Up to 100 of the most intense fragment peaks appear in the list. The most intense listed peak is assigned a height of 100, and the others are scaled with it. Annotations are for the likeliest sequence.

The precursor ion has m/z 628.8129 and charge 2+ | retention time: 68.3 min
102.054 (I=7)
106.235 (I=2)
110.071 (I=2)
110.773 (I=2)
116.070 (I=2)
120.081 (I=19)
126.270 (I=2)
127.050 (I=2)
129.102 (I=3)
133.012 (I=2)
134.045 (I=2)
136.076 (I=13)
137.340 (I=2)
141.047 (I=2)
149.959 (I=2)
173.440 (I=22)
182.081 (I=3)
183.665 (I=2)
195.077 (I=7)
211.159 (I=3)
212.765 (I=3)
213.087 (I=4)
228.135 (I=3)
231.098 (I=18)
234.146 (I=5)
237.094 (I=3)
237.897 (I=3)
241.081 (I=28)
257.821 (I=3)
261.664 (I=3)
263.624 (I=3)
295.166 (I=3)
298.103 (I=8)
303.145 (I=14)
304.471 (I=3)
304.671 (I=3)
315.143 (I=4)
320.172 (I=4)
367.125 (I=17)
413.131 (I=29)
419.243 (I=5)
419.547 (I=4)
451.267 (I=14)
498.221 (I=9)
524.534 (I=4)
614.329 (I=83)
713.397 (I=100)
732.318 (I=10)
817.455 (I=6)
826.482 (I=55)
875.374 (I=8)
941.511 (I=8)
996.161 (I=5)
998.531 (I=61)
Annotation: 102.054 [a1+], 136.076 [Imm-Y], 182.081 [y1+], 231.098 [a2+], 241.081 [b2-H2O+], 295.166 [y2+], 298.103 [b3-H2O+], 320.172 [int. YR], 413.131 [b4-H2O+], 419.243 [int. VYR], 451.267 [y3+], 614.329 [y4+], 713.397 [y5+], 826.482 [y6+], 941.511 [y7+], 998.531 [y8+]
Likeliest peptide: EEGDIVYRLY (0.99)
Mods: none
Mass error: +2.2 ppm
Share of listed intensity explained: 69%
Source protein: Volume-regulated anion channel subunit LRRC8A (LRRC8A, Q8IWT6)
Residues: 255-264
Organism: Homo sapiens
Neutral mass: 1255.611 Da
Residues the ladder does not order: none

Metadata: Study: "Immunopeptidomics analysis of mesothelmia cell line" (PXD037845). Species: Homo sapiens. A protease was not used on the sample before the peptides were measured. Acquired on Orbitrap Fusion.